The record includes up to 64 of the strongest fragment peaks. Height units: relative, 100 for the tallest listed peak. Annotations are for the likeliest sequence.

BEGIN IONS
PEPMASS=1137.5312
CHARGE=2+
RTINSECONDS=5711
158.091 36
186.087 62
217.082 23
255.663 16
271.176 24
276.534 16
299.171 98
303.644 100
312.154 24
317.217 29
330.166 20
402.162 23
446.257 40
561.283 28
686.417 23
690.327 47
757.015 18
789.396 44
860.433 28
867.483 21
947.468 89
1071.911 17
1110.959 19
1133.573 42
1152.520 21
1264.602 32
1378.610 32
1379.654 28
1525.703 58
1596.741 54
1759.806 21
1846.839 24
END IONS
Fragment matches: 158.091 a2 | 186.087 b2 | 217.082 internal ES | 271.176 a3 | 299.171 b3 | 312.154 internal LES-H2O | 317.217 y3 | 330.166 internal LES | 446.257 y4 | 561.283 y5 | 690.327 y6 | 789.396 y7 | 860.433 y8 | 947.468 y9 | 1133.573 y10 | 1264.602 y11 | 1525.703 y13 | 1596.741 y14 | 1759.806 y15 | 1846.839 y16
Peptide call: NALESYAFNMK(cm)SAVEDEGLK (prob. 75%)

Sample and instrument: Organisms in this study: Caenorhabditis elegans and Homo sapiens. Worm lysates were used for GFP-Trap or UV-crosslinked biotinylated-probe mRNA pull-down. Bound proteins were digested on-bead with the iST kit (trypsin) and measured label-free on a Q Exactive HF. Proteins were cut into peptides with trypsin. Instrument used: Q Exactive HF. Fragmentation used: HCD.